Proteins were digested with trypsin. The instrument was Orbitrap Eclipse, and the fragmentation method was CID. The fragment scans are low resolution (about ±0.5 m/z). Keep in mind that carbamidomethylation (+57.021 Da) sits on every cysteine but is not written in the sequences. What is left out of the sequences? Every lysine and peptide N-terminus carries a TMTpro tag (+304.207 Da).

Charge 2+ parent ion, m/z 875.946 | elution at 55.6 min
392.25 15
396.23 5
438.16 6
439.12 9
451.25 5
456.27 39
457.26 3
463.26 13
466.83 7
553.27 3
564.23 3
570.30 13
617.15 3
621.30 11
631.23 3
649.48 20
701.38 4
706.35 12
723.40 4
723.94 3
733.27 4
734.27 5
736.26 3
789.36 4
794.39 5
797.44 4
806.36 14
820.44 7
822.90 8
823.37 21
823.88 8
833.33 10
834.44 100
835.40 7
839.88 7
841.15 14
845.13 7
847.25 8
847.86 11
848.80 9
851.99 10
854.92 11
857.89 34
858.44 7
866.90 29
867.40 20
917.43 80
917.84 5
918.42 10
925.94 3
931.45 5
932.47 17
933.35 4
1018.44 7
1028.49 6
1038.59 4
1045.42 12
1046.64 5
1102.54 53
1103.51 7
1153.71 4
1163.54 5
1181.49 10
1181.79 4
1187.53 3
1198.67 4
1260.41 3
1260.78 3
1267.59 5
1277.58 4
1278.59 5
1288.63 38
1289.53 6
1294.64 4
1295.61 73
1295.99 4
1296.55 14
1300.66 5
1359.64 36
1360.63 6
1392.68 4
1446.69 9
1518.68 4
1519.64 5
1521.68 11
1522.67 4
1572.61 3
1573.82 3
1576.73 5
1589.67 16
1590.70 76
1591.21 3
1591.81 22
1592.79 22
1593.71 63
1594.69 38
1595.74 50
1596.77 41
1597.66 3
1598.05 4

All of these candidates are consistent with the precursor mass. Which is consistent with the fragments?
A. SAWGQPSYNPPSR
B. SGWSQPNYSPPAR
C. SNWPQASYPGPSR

A.

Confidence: firm
Ions assigned:
456.27  y4
570.30  y5
733.27  y6
820.44  y7
917.43  y8
1045.42  y9
1102.54  y10
1288.63  y11
1359.64  y12
392.25  b1
463.26  b2
649.48  b3
706.35  b4
834.44  b5
931.45  b6
1018.44  b7
1181.49  b8
1295.61  b9
1392.68  b10
1576.73  b12
438.16  y4-H2O
553.27  y5-NH3
1028.49  y9-NH3
1163.54  b8-H2O
1277.58  b9-H2O
1278.59  b9-NH3
621.30  a3
806.36  a5
866.90  p-H2O++
457.26  y4 M+1
835.40  b5 M+1
1103.51  y10 M+1
1289.53  y11 M+1
1360.63  y12 M+1